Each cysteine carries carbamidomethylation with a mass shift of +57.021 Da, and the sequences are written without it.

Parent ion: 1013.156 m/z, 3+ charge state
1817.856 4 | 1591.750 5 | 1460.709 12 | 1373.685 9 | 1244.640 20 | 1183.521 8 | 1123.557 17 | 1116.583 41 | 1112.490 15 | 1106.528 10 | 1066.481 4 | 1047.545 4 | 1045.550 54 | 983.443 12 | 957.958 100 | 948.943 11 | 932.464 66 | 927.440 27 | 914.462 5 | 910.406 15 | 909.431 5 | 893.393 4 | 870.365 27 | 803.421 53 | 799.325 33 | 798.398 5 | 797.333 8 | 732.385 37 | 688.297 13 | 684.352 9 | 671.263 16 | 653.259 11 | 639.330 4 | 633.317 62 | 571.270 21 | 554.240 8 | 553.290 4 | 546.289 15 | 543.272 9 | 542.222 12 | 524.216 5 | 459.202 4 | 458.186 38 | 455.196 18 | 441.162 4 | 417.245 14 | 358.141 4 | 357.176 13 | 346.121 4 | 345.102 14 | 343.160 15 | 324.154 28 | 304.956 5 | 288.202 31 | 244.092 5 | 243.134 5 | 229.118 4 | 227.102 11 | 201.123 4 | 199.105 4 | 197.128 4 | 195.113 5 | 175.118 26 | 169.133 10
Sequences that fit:
- LDNDILNEPVPPEMSEQALEAVSEELR (prob. 99%)
Modifications: none
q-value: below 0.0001
Protein match: Kinesin-like protein KIF15 (Kif15, Q6P9L6)
Residues: 694-720
Marked peaks:
169.13 → int PV-CO
175.12 → y1
195.11 → int PP
197.13 → int PV
199.11 → int EP-CO
201.12 → a2
227.10 → int EP
229.12 → b2
243.13 → int LE
244.09 → int NE
288.20 → y2
324.15 → int PPE
343.16 → b3
345.10 → int DND
346.12 → int SEE
357.18 → int LNE
358.14 → int PEM
417.25 → y3
441.16 → b4-NH3
455.20 → int PPEM
458.19 → b4
542.22 → int PPEMS
543.27 → a5
546.29 → y4
554.24 → b5-NH3
571.27 → b5
633.32 → y5
671.26 → int PPEMSE
684.35 → b6
732.39 → y6
798.40 → b7
803.42 → y7
909.43 → y16^2
910.41 → b8-NH3
914.46 → y8-H2O
927.44 → b8
932.46 → y8
948.94 → y17-H2O^2
957.96 → y17^2
1045.55 → y9
1106.53 → b10-NH3
1116.58 → y10
1123.56 → b10
1244.64 → y11
1373.69 → y12
1460.71 → y13
1591.75 → y14
1817.86 → y16

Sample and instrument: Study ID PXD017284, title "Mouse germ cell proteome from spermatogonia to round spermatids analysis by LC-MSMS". The sample was prepared from Mus musculus. Sample conditions: material: male germ cells; fraction: fraction 1. Proteins were subjected to digestion with trypsin. Fragmentation was carried out by HCD, with Q Exactive HF as the instrument.